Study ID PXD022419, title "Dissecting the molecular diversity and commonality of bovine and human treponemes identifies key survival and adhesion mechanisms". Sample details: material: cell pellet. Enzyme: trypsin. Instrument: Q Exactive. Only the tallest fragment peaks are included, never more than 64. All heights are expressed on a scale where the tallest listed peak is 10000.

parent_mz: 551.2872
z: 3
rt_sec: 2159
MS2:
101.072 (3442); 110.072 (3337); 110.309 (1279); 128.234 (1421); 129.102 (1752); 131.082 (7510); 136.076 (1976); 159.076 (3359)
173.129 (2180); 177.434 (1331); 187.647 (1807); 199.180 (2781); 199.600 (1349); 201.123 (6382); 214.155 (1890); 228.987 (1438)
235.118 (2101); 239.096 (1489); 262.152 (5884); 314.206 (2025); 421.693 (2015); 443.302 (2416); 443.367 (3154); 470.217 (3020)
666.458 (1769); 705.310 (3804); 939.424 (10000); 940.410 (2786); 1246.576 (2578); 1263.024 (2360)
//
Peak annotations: y2 +SR 262.152; y6 705.310; y7^2 +H 421.693; y8 +P 939.424; y8^2 470.217; b2 +SA 159.076; a2 131.082; internal SI-CO 173.129; internal SI 201.123; internal PH 235.118; internal SIL 314.206; immonium Q 101.072; immonium H 110.072
Assignment: SAQSILIPHAQEDSR
Chance of being right: 90%
Mods: none | Molecular formula: C69H114N22O25 | Calculated monoisotopic mass: 1650.8325 Da | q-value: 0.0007 | Protein match: PPM-type phosphatase domain-containing protein (HMPREF9195_01936, A0AA87TEH6) | Residues: 221-235 | Measured neutral mass: 1650.840 Da